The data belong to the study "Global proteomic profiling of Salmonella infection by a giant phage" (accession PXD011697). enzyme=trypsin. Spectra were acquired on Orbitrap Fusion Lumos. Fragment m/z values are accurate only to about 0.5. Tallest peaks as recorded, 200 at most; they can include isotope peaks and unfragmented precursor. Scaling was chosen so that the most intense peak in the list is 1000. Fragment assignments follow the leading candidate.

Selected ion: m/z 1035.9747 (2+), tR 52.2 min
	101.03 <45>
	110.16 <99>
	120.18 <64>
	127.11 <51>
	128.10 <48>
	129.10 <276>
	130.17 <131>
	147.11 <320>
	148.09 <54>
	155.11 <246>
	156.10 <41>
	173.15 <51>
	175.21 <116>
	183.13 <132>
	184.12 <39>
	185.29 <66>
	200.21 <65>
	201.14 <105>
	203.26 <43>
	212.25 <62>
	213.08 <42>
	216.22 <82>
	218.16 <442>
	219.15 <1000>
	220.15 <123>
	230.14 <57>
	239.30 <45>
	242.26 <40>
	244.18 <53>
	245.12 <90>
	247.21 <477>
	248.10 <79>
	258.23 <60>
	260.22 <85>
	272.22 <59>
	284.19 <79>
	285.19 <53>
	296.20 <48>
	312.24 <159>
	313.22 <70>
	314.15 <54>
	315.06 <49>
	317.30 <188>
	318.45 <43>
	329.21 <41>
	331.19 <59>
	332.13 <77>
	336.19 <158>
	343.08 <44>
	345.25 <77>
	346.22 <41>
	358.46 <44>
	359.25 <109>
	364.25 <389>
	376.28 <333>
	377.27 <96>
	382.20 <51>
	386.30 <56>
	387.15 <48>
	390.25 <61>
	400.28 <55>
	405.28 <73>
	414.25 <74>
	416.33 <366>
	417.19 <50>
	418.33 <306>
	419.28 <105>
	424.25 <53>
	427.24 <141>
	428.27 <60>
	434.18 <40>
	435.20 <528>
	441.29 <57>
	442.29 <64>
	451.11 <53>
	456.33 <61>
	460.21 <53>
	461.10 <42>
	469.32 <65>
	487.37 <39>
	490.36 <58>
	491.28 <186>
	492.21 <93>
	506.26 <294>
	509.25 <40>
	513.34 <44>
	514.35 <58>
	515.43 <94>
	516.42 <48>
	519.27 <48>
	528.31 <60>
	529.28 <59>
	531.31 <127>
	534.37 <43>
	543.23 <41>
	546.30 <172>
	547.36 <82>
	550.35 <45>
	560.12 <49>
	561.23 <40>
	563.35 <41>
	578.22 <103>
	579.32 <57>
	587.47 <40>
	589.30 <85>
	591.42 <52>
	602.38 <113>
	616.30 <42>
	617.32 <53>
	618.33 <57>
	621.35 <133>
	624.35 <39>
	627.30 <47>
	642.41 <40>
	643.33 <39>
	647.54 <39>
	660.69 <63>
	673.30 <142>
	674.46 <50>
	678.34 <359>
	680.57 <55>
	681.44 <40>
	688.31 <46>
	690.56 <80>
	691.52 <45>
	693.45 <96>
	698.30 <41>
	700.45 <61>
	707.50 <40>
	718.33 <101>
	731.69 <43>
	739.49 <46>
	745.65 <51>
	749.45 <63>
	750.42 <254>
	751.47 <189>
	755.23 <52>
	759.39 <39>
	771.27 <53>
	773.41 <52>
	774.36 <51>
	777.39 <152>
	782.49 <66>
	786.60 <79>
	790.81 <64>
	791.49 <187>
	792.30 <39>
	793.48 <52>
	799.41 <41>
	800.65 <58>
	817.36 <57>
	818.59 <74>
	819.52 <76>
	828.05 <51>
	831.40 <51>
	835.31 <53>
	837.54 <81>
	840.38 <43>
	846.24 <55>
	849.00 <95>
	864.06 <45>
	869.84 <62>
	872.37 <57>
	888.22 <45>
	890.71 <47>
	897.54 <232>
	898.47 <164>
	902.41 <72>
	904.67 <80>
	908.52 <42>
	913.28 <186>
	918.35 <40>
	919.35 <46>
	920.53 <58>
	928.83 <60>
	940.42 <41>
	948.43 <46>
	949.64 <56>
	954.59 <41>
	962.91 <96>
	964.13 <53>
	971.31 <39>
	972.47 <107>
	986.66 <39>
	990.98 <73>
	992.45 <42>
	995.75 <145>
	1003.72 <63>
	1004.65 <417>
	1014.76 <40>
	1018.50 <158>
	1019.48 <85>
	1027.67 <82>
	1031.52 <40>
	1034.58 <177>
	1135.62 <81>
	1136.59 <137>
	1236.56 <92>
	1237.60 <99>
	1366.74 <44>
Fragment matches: 147.11: y1 +K; 218.16: y2 +A; 317.30: y3 +V; 418.33: y4 +T; 546.30: y5 +Q; 693.45: y6 +F; 750.42: y7 +G; 897.54: y8 +F; 1135.62: y10 +TH; 1236.56: y11 +T; 247.21: b2 +M(ox)V; 376.28: b3 +E; 491.28: b4 +D; 578.22: b5 +S; 835.31: b7 +QE; 129.10: y1-H2O; 200.21: y2-H2O; 201.14: y2-NH3; 400.28: y4-H2O; 688.31: b6-H2O; 817.36: b7-H2O; 918.35: b8-H2O; 919.35: b8-NH3; 219.15: a2; 678.34: a6; 110.16: imm(H); 377.27: b3 iso1; 419.28: y4 iso1; 547.36: y5 iso1; 898.47: y8 iso1
Proposed sequence: M(ox)VEDSQETTHFGFQTVAK
Match probability: 99%
Modified residues: oxidation on M1; Formula: C89H135N23O32S; Monoisotopic mass: 2069.9364 Da; Mass error: -0.8 ppm; Share of listed intensity explained: 31%; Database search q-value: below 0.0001; Order not fixed by the main ion series: M1-V2, Q6-E7, T9-H10